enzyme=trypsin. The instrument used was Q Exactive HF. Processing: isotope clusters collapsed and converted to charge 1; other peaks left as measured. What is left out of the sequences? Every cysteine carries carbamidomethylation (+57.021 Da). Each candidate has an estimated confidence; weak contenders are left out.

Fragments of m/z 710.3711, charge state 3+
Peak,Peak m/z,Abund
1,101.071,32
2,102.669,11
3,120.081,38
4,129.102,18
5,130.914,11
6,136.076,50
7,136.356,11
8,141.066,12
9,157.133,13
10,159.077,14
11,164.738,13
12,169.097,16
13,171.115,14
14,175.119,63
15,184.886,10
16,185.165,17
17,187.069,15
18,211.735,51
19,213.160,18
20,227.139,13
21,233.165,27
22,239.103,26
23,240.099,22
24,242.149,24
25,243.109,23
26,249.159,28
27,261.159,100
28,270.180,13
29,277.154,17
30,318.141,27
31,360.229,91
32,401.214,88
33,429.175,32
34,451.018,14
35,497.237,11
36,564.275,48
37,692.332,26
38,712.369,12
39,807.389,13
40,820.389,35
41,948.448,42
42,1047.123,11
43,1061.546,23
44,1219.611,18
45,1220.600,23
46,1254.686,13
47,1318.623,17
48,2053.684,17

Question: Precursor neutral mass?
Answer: 2128.091 Da, obtained as 3 × (m/z − 1.00728).

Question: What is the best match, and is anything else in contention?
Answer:
#1 ADNQILGVVSALQQQYPER | high, 99%

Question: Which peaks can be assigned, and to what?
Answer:
101.071,immonium Q
136.076,immonium Y
159.077,a2
175.119,y1
187.069,b2
270.180,int. LGV
401.214,y3
429.175,b4
564.275,y4
692.332,y5
712.369,b7
820.389,y6
948.448,y7
1061.546,y8
1219.611,y10

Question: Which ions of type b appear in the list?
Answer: b2, b4 and b7.

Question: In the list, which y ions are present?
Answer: y1, y3, y4, y5, y6, y7, y8 and y10.

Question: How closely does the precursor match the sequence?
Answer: Error in ppm: +0.1 (calculated m/z 710.3710).

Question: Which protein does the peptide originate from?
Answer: PhoH family protein (H16_A2270, Q0K9F4), residues 210 to 228.